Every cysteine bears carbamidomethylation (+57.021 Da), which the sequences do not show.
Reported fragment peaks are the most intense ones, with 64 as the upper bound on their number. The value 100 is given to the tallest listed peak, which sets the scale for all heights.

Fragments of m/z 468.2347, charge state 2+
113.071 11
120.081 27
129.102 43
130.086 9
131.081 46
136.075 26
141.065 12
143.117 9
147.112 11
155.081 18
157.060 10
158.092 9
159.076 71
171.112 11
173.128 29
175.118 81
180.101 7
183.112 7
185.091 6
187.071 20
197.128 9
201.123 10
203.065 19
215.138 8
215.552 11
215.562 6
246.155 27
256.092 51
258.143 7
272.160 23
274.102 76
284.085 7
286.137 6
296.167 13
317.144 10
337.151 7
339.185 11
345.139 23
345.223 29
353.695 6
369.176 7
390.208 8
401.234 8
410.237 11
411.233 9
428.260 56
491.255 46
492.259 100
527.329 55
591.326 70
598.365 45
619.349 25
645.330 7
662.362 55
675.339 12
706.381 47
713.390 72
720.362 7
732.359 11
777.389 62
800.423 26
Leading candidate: ASDAVM[Oxidation]VAR
Estimated confidence: 0.99
Modifications: oxidation on M6
Precursor error: +0.7 ppm
Explained intensity: 68%
Cleavages seen: 7 of 8
Neutral mass: 934.455 Da
Residues the ladder does not order: A1-S2
Fragment assignments: a2 = 131.081; b2-18 = 141.065; AV-28 internal = 143.117; y1-17 = 158.092; b2 = 159.076; AV internal = 171.112; y1 = 175.118; DA internal = 187.071; SD internal = 203.065; y2 = 246.155; b3-18 = 256.092; b3 = 274.102; DAV internal = 286.137; y5(2+) = 296.167; a4 = 317.144; b4 = 345.139; y3 = 345.223; y4-64 = 428.260; y4 = 492.259; y5-64 = 527.329; y5 = 591.326; y6-64 = 598.365; y6-17 = 645.330; y6 = 662.362; y7-64 = 713.390; y7 = 777.389; y8-64 = 800.423

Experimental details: For digestion, trypsin was used. What were the spectra measured on? Q Exactive HF.